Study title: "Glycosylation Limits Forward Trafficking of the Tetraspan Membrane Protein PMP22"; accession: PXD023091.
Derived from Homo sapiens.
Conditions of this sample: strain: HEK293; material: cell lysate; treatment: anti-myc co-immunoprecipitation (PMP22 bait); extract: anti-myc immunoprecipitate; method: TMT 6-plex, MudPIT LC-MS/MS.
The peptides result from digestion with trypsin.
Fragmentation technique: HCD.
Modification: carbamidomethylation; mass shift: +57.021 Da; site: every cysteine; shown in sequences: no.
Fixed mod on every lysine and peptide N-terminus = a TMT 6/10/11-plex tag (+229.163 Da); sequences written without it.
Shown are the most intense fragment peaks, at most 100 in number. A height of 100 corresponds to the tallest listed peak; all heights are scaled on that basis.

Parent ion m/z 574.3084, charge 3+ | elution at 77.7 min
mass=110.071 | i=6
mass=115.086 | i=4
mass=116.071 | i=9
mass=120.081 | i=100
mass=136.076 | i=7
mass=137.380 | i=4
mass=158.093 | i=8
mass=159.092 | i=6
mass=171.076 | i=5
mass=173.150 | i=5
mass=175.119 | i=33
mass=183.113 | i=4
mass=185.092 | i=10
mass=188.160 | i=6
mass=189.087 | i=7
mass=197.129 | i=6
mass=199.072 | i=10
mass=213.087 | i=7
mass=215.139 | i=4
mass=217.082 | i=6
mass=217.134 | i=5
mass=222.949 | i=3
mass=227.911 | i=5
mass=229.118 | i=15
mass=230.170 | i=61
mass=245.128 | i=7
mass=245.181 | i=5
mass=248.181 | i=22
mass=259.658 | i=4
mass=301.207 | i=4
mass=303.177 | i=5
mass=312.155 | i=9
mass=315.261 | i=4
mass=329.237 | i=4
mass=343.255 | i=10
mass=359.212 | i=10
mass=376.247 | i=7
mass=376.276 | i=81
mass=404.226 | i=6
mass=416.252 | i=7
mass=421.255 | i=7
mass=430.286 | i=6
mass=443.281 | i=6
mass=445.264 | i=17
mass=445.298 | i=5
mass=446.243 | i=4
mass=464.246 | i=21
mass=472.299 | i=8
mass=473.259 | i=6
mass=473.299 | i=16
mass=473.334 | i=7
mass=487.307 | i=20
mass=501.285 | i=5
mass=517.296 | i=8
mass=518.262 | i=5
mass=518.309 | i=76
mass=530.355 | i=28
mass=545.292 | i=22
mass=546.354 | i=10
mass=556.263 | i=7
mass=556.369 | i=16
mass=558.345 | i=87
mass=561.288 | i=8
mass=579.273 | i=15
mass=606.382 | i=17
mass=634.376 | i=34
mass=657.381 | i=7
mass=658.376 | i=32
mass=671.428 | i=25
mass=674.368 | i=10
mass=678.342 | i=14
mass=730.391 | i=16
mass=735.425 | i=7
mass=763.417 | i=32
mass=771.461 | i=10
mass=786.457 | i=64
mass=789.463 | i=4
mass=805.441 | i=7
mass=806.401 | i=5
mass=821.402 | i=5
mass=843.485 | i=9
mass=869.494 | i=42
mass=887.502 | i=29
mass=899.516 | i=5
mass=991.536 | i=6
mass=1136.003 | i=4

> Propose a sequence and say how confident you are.
ISGFELDPDPFVR
ID confidence: 99%

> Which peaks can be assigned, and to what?
y1	175.119
y3	421.255
y4	518.309
y4++	259.658
y6	730.391
b1	343.255
b2	430.286
b3	487.307
b4	634.376
b5	763.417
b7	991.536
y1-NH3	158.093
y3-NH3	404.226
y4-NH3	501.285
a1	315.261
a4	606.382
a5	735.425
imm. F	120.081
intact tag	230.170

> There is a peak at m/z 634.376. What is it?
For m/z 634.376, the assignment is b4: the first 4 residues (ISGF), charge 1+.